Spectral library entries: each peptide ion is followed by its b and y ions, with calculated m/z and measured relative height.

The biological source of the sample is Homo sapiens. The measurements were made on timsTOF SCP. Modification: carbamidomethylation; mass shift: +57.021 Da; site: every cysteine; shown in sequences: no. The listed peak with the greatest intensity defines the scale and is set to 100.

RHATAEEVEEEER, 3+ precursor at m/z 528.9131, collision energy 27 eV
365.204 72 b3
398.191 79 b7^2+
433.204 66 y3
537.289 55 b5
562.247 100 y4
666.332 67 b6
691.289 14 y5
790.358 87 y6
795.374 43 b7

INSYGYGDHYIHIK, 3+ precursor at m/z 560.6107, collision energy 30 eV
228.134 42 b2
260.197 56 y2
315.166 33 b3
337.205 53 y5^2+
397.256 100 y3
463.248 48 y7^2+
491.759 56 y8^2+
510.340 23 y4
535.251 20 b5
573.291 46 y9^2+
601.801 55 y10^2+
673.403 30 y5
683.333 43 y11^2+
710.818 52 b12^2+
726.849 63 y12^2+
783.870 39 y13^2+
810.462 39 y6
925.489 30 y7
982.510 15 y8
1145.574 32 y9
1365.659 25 y11

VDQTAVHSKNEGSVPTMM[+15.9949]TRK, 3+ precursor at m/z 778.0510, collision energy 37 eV
276.152 38 y4^2+
440.723 41 y7^2+
533.773 31 y9^2+
562.284 25 y10^2+
605.297 37 b11^2+
626.805 34 y11^2+
677.323 25 b13^2+
726.857 35 b14^2+
880.438 100 y7
891.428 15 b17^2+
979.506 29 y8
995.496 19 y18^2+
1080.543 23 b10
1252.602 6 y11
1353.639 32 b13

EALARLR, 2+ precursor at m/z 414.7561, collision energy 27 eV
201.087 99 b2
288.203 68 y2
385.208 64 b4
444.304 100 y3
515.341 78 y4
541.309 34 b5
628.425 68 y5
654.393 58 b6
699.462 38 y6

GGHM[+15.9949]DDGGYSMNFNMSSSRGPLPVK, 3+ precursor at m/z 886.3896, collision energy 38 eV
343.234 100 y3
399.145 50 b4
514.171 66 b5
629.198 23 b6
686.220 26 b7
750.269 66 b14^2+
815.790 80 b15^2+
876.432 50 y16^2+
940.557 39 y9
1014.985 91 y19^2+
1272.673 6 y12

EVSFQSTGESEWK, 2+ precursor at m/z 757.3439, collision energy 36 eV
229.118 16 b2
316.150 46 b3
333.192 38 y2
462.235 26 y3
463.219 21 b4
549.267 11 y4
591.277 28 b5
678.309 14 y5
735.331 51 y6
779.357 6 b7
836.378 57 y7
923.411 100 y8
965.421 12 b9
1051.469 66 y9
1052.453 15 b10
1181.496 8 b11
1198.537 15 y10
1285.570 14 y11
1367.575 5 b12

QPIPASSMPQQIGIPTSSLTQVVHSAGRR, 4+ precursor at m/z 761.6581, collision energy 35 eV
699.384 55 y13^2+
798.434 77 y15^2+
812.397 100 b8
854.976 67 y16^2+
883.487 85 y17^2+
1165.567 69 b11